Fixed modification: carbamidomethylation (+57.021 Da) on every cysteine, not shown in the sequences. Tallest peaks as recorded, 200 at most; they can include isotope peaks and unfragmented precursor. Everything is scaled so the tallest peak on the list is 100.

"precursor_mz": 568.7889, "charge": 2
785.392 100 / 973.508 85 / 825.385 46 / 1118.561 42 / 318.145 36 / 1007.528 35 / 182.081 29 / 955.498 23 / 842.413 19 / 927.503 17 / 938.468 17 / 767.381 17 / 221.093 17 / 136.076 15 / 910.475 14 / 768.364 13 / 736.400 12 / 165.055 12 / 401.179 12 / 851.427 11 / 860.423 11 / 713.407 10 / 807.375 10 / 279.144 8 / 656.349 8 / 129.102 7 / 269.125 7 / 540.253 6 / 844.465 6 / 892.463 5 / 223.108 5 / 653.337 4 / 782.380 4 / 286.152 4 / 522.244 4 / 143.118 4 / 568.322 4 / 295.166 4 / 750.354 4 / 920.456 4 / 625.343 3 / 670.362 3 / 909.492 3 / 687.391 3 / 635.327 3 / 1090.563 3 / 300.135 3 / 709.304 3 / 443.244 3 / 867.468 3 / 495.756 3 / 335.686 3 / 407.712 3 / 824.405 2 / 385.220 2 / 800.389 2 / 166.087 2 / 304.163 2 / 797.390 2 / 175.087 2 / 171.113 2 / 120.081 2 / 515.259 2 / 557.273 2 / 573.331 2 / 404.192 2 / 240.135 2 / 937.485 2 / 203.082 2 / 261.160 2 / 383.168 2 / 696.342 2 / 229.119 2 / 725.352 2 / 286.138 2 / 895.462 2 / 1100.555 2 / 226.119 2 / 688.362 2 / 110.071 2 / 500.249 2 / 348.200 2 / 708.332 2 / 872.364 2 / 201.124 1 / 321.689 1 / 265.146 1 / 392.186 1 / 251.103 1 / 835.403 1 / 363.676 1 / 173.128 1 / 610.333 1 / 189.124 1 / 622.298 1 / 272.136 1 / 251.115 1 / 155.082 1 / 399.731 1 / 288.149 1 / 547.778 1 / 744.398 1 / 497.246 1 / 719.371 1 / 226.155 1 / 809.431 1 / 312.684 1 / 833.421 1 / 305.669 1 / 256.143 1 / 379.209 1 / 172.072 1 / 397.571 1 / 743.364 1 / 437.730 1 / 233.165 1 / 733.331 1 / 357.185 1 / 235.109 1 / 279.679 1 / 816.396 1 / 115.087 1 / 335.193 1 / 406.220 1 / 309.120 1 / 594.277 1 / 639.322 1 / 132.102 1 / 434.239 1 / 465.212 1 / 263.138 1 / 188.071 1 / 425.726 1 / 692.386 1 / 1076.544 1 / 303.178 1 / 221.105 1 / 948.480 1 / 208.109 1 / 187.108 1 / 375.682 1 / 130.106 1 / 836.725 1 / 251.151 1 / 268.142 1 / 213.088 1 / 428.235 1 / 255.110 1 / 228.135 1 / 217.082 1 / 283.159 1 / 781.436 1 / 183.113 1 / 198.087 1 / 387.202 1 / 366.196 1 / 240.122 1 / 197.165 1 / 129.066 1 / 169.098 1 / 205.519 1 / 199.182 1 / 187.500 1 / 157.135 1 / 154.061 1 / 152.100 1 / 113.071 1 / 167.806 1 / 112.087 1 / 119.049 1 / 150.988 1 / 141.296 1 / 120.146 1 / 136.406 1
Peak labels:
m/z 182.081: y1
m/z 295.166: y2
m/z 736.400: y6
m/z 851.427: y7
m/z 1007.528: y8
m/z 286.152: b2
m/z 401.179: b3
m/z 279.144: b4(2+)
m/z 670.362: b5
m/z 335.686: b5(2+)
m/z 785.392: b6
m/z 842.413: b7
m/z 955.498: b8
m/z 719.371: y6-NH3
m/z 833.421: y7-H2O
m/z 495.756: y8-NH3(2+)
m/z 268.142: b2-H2O
m/z 269.125: b2-NH3
m/z 383.168: b3-H2O
m/z 540.253: b4-NH3
m/z 653.337: b5-NH3
m/z 767.381: b6-H2O
m/z 768.364: b6-NH3
m/z 824.405: b7-H2O
m/z 825.385: b7-NH3
m/z 937.485: b8-H2O
m/z 938.468: b8-NH3
m/z 927.503: a8
m/z 143.118: internal-GL-CO
m/z 171.113: internal-GL
m/z 201.124: internal-LD-CO
m/z 229.119: internal-LD
m/z 272.136: internal-RD
m/z 286.138: internal-LDG
m/z 385.220: internal-DRL
m/z 428.235: internal-RDR
m/z 500.249: internal-DRLD
m/z 112.087: imm. R-NH3
m/z 136.076: imm. Y
Ranking: {"ERDRLDGLY": 0.99}
Mods: none
Calculated monoisotopic mass: 1135.5622 Da
Termini: one end was not made by the enzyme
Order not shown by the fragments: none

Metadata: Taxonomy: Caenorhabditis elegans. Meiotic nuclei isolated from young adults; anti-HA immunoprecipitation of SYP-4::HA, SDS-PAGE, in-gel trypsin or chymotrypsin digestion; nanoLC C18 (HSS T3) coupled to Orbitrap Fusion Lumos, positive mode, data-dependent MS/MS; Mascot search with phospho (STY). Recorded for this sample: strain: syp-4::ha(ie29); gfp::cosa-1(meIs8); genotype: HA-tagged SYP-4, GFP-tagged COSA-1; material: meiotic nuclei from germline; time: young adult (48 hours after L1); medium: peptone-enriched nematode growth medium with E. coli OP50; treatment: bait: anti-HA antibody (SYP-4::HA); extract: anti-HA immunoprecipitation, in-gel digestion. Digestion enzyme: chymotrypsin.